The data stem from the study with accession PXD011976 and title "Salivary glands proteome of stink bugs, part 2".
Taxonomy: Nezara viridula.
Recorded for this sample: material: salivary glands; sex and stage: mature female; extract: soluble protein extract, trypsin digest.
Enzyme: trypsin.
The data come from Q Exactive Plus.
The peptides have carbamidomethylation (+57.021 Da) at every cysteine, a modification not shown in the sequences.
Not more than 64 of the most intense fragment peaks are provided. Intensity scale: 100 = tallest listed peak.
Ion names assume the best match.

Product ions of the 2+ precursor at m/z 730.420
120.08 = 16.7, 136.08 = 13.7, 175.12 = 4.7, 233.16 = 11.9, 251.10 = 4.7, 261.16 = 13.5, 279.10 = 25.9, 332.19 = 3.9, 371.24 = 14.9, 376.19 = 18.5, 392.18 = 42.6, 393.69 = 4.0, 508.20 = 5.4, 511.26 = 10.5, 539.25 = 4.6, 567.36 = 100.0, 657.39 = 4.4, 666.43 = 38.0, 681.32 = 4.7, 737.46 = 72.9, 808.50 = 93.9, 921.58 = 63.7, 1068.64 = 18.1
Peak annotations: y1 +R = 175.12 | y3 +PV = 371.24 | y5 +PV = 567.36 | y6 +V = 666.43 | y7 +A = 737.46 | y8 +A = 808.50 | y9 +L = 921.58 | b2 +YD = 279.10 | b3 +L = 392.18 | b4 +F = 539.25 | a2 = 251.10 | int(LF-28) = 233.16 | int(LF) = 261.16 | int(FLA) = 332.19 | int(DLF) = 376.19 | imm F = 120.08 | imm Y = 136.08
Candidate sequences:
#1 YDLFLAAVPVPVR, probability 0.99
Calculated monoisotopic mass: 1458.8235 Da
Explained intensity: 92%
From protein: Uncharacterized protein (NEZAVI_LOCUS5338, A0A9P0EDS2)
Protein's organism: Nezara viridula
Precursor neutral mass: 1458.825 Da